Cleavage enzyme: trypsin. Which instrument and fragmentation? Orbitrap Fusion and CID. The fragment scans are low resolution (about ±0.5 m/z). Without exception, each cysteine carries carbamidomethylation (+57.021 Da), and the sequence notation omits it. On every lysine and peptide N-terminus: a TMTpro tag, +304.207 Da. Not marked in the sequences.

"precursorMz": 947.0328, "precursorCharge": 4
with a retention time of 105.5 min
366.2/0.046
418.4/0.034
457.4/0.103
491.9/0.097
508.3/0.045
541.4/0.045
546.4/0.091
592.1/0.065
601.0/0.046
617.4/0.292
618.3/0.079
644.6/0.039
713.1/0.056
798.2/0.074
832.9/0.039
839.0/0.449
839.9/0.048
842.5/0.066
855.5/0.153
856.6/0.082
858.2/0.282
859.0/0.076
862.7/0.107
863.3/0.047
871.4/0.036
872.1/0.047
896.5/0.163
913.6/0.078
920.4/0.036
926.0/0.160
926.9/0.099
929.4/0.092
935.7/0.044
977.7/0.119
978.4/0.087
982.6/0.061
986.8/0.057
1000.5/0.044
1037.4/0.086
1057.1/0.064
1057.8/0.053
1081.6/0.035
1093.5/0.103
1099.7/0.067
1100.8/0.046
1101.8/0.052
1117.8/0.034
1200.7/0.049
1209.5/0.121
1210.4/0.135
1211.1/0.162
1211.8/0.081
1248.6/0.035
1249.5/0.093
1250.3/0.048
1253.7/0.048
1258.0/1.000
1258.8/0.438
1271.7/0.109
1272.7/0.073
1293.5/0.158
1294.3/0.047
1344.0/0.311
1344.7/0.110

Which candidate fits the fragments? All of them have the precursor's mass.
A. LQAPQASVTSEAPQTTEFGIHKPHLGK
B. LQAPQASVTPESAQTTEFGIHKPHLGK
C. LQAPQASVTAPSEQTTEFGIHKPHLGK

The answer is LQAPQASVTAPSEQTTEFGIHKPHLGK, option C.

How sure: 99%
Peaks accounted for:
* 1258.0 = y17^2
* 839.0 = y17^3
* 1344.0 = y19^2
* 617.4 = b3
* 896.5 = b6-17 or y19^3
* 1293.5 = y18^2
* 855.5 = y5
* 1209.5 = y16^2
* 1271.7 = b10
* 1093.5 = b25^3
* 457.4 = b6^2
* 1249.5 = b21^2 or y17-17^2
* 929.4 = y20^3
* 546.4 = b2
* 1037.4 = y13^2
* 856.6 = y5 M+1
* 618.3 = b3 M+1
* 913.6 = b6
* 798.2 = y9^2
* 1272.7 = b10 M+1
* 1099.7 = b8
* 842.5 = b5
* 982.6 = b7-18
* 986.8 = y12^2
* 713.1 = y7^2
* 1200.7 = b9
* 1253.7 = b10-18
* 1100.8 = b8 M+1
* 508.3 = y2
* 1000.5 = b7
* 644.6 = y6^2
* 1081.6 = b8-18
* 418.4 = b1